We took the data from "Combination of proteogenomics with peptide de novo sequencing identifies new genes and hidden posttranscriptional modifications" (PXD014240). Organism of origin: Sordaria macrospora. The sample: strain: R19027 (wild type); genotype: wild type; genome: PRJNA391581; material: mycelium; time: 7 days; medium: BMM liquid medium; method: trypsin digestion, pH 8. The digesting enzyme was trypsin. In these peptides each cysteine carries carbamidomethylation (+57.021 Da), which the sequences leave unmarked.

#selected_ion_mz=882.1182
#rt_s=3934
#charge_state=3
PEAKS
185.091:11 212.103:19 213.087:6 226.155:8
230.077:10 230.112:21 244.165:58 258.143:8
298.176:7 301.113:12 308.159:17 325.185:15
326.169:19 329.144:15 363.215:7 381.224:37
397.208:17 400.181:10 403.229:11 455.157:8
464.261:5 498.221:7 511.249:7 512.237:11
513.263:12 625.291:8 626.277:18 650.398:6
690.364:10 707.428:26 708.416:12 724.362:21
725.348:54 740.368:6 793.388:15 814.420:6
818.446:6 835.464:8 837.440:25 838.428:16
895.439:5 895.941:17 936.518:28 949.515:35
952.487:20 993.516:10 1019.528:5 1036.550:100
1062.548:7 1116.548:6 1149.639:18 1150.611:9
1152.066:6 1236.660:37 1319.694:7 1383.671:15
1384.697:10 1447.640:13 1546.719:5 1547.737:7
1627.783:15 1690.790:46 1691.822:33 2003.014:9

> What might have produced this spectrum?
* QTIADNVLVGSYM(+15.99)SLSNQGGLVHPK, 0.99

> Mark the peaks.
y2 244.165; y3 381.224; y6 650.398; y7 707.428; y8 835.464; y9 949.515; y10 1036.550; y11 1149.639; y12 1236.660; y16 1690.790; y17++ 895.439; b2 230.112; y2-H2O 226.155; y3-H2O 363.215; y8-NH3 818.446; y10-NH3 1019.528; y13-CH4SO 1319.694; b2-H2O 212.103; b2-NH3 213.087; b3-H2O 325.185; b3-NH3 326.169; b4-NH3 397.208; b5-H2O 511.249; b5-NH3 512.237; b6-H2O 625.291; b6-NH3 626.277; b7-H2O 724.362; b7-NH3 725.348; b8-H2O 837.440; b8-NH3 838.428; b9-H2O 936.518; int DN 230.077; int ADN 301.113; int DNV 329.144; int ADNV 400.181; int GSYM(+15.99) 455.157

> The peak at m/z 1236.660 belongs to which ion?
The peak at m/z 1236.660 comes from y12, that is, the last 12 residues (SLSNQGGLVHPK), charge 1+.

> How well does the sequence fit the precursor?
That is an error of 0.0 ppm, since the calculated m/z is 882.1182.

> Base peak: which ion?
Peak m/z 1036.550 -> y10: the last 10 residues (SNQGGLVHPK), charge 1+.